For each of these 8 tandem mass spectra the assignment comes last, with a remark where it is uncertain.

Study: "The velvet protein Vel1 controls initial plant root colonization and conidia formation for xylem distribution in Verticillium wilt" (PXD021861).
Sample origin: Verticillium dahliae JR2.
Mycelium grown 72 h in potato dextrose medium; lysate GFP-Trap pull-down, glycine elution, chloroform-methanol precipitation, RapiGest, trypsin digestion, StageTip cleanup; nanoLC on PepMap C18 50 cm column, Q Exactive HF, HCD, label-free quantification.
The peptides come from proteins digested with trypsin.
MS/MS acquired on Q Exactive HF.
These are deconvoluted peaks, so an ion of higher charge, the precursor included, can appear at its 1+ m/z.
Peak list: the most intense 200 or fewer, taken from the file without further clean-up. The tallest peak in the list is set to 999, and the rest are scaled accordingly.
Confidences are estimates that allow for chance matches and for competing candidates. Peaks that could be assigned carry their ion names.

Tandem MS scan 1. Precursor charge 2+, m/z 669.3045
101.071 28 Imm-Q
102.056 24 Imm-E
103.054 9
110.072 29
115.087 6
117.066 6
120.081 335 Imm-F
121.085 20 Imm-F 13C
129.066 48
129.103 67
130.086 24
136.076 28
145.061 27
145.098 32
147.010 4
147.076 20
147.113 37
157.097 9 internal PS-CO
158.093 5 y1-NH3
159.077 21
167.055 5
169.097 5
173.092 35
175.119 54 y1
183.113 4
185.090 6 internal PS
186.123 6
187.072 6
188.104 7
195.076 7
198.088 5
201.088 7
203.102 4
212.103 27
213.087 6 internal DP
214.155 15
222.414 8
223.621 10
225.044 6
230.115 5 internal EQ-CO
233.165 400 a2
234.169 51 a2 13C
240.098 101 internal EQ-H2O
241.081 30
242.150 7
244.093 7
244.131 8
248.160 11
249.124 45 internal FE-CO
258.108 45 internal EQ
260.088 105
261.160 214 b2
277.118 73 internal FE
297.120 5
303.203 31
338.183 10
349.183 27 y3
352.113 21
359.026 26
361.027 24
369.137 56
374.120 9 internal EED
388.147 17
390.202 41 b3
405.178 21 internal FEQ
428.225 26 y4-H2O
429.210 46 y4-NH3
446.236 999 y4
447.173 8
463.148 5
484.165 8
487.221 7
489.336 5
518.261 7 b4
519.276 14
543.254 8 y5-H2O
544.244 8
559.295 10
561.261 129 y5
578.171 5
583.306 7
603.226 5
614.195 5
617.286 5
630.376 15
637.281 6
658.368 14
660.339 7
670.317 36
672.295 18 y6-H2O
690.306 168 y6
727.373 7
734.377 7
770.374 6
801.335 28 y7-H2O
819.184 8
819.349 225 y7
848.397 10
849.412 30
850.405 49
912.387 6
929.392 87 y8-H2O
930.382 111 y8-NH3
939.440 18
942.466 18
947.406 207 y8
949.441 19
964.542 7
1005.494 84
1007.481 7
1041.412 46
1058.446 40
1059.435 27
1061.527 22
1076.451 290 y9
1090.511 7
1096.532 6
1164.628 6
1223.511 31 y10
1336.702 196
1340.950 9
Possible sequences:
#1 LFEQEEDPSSR via the M+1 peak (99%)
Modifications: none
Bonds covered: 9 of 10

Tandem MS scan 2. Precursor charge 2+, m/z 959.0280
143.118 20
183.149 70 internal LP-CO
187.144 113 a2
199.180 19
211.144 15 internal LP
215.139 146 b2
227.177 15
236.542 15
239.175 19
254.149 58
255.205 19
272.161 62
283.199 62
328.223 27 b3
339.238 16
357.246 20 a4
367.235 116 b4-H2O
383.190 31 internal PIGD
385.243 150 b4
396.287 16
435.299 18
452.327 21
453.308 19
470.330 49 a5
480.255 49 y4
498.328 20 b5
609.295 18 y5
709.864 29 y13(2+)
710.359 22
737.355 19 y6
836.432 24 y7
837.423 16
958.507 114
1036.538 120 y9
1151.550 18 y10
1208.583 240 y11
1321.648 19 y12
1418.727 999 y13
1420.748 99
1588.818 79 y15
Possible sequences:
#1 TLLGLPIGDSIVQEYAAR via the M+1 peak (99%)
Modifications: none
Bonds covered: 12 of 17

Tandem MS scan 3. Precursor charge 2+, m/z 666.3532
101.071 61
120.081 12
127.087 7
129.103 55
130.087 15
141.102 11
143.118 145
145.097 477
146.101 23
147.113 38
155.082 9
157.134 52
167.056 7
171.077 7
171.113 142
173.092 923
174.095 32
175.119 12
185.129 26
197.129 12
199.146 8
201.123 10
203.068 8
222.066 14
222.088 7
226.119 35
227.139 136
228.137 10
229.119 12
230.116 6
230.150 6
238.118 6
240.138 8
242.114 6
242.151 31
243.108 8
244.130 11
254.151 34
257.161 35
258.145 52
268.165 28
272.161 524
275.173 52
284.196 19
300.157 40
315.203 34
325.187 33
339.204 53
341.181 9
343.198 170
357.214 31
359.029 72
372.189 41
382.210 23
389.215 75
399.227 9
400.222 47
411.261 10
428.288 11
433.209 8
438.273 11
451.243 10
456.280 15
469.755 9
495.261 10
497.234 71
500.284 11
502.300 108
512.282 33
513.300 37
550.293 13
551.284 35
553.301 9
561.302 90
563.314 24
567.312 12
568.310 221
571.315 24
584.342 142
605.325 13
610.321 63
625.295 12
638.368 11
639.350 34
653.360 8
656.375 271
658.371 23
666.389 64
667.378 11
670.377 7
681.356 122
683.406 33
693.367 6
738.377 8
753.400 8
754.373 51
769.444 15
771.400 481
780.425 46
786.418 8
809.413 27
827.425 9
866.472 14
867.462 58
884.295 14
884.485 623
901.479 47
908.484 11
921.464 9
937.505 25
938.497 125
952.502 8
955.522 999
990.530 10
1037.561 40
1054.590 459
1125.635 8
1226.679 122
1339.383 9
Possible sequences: no peptide assigned

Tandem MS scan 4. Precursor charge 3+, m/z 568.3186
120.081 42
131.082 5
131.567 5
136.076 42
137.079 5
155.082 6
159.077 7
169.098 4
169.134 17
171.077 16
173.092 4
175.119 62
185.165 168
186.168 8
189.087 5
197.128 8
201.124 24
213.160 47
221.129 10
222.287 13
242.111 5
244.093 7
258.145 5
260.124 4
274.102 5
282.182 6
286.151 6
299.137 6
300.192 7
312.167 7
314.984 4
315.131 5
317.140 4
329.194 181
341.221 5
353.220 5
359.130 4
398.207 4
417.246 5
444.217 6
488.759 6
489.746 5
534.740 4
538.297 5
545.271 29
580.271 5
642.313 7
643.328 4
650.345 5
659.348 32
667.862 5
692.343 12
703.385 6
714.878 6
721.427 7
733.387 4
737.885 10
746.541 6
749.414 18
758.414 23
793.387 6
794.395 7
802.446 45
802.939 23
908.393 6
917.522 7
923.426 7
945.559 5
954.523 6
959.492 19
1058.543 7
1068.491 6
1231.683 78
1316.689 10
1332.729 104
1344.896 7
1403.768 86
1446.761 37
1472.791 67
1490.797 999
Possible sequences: no confident match

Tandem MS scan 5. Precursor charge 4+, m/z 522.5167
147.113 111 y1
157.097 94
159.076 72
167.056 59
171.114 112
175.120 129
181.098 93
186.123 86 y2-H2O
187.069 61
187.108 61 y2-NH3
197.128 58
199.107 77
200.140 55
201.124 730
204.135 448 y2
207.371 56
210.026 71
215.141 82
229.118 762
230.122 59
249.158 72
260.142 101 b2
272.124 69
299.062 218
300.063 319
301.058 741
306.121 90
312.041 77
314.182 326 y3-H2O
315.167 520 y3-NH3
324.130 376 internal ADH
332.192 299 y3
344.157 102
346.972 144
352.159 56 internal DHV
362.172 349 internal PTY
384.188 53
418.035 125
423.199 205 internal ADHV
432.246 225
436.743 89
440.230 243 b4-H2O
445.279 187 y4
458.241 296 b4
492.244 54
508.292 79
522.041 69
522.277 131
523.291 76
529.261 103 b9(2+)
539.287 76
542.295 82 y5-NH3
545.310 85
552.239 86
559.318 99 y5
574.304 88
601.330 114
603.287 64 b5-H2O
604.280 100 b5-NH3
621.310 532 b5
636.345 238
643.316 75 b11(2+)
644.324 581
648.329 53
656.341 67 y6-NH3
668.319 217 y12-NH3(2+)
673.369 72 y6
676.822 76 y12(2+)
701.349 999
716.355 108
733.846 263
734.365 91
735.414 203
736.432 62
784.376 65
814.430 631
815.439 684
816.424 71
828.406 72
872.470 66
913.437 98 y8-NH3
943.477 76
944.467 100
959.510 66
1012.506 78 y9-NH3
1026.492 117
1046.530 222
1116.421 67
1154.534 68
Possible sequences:
#1 KMPTYLADHVEQNNLQGK via the M+1 peak (99%)
Modifications: none
Bonds covered: 12 of 17

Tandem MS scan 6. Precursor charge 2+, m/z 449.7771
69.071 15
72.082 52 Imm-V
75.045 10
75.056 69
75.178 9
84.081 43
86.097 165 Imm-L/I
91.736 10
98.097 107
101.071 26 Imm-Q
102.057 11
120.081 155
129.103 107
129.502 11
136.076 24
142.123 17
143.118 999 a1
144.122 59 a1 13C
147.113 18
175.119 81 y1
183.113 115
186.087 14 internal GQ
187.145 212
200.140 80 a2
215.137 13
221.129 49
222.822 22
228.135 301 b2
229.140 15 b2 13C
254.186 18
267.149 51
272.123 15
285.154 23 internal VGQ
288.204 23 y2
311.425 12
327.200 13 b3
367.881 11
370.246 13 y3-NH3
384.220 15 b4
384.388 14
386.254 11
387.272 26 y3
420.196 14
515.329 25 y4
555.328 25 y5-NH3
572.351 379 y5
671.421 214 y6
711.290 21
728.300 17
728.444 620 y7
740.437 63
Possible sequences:
#1 [+57.0215]-IGVGQVIR (85%)
#2 something else (15%)
Modifications: carbamidomethylation on the N-terminus
Error: +0.1 ppm
Bonds covered: 7 of 7

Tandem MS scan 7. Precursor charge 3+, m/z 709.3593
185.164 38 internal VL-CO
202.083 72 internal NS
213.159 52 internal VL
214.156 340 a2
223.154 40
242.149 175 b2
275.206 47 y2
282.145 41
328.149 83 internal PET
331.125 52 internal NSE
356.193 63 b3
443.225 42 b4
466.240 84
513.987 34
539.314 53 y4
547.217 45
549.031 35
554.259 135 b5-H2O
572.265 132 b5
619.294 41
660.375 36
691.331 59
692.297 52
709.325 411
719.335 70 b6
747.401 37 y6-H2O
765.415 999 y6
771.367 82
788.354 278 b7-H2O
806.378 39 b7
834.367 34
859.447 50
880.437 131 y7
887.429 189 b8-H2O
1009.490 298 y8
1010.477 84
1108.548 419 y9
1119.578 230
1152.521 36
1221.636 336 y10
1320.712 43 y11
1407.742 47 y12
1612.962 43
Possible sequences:
#1 [+57.0215]-IANSEFSVLVEDPETYKK (75%)
#2 something else (25%)

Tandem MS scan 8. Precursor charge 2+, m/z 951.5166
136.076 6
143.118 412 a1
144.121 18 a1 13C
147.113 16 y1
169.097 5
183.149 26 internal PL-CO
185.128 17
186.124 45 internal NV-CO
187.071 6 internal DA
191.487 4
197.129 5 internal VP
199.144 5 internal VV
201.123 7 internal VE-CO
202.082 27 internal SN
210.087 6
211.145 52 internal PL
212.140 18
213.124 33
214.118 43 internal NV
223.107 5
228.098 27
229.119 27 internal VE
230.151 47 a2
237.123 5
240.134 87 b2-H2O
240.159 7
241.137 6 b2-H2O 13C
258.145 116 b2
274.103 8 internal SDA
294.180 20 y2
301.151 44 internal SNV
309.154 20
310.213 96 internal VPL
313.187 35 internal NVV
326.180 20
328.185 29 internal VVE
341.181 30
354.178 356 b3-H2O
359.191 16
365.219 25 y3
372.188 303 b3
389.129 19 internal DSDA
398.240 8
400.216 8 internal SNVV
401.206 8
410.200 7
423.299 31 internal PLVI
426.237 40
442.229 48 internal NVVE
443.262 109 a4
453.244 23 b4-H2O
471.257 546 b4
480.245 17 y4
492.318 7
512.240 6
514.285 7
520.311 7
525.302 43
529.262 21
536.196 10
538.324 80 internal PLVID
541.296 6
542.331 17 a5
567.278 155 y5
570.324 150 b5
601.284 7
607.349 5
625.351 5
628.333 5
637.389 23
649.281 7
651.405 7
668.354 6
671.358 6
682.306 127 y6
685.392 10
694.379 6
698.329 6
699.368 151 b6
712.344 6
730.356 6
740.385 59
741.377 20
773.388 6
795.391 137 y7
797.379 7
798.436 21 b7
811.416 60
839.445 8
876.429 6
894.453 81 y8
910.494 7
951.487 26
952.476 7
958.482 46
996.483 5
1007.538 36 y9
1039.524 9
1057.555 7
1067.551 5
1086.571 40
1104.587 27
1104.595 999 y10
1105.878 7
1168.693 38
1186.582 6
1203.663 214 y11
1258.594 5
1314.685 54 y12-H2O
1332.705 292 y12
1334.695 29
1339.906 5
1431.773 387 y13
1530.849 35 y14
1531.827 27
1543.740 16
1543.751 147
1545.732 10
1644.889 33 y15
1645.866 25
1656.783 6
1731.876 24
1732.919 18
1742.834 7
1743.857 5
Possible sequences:
#1 [+57.0215]-ISNVVEVPLVIDSDAFK (75%)
#2 something else (25%)